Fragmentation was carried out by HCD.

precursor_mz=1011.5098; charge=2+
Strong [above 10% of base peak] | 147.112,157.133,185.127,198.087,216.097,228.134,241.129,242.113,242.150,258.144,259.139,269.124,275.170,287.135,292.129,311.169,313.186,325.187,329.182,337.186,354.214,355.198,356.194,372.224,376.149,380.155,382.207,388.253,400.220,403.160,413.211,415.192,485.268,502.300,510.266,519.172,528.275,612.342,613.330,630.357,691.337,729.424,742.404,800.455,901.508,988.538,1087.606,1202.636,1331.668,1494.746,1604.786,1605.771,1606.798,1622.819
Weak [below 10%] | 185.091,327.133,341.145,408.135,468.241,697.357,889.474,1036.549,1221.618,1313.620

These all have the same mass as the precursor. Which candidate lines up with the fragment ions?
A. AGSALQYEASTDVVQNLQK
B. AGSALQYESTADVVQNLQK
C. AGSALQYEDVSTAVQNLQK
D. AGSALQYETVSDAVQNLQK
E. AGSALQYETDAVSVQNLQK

Pick C, AGSALQYEDVSTAVQNLQK. Matched b and y ions stand at 15 for A, 15 for B, 19 for C, 16 for D and 15 for E.

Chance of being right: 0.99
Assignments: y1 = 147.112; int(AL-CO) = 157.133; int(AL) = 185.127; b3-H2O = 198.087; b3 = 216.097; int(VQ) = 228.134; int(LQ) = 242.150; y2-NH3 = 258.144; a4 = 259.139; b4-H2O = 269.124; y2 = 275.170; b4 = 287.135; int(QY) = 292.129; int(ALQ) = 313.186; int(GSAL) = 329.182; int(QNL) = 356.194; a5 = 372.224; b5-H2O = 382.207; y3 = 388.253; b5 = 400.220; int(AVQN) = 413.211; y4-NH3 = 485.268; y4 = 502.300; b6-H2O = 510.266; b6 = 528.275; y5-NH3 = 613.330; y5 = 630.357; b7 = 691.337; y6 = 729.424; y7 = 800.455; y8 = 901.508; y9 = 988.538; y10 = 1087.606; y11 = 1202.636; y12 = 1331.668; y13 = 1494.746; y14-H2O = 1604.786; y14-NH3 = 1605.771; y14 = 1622.819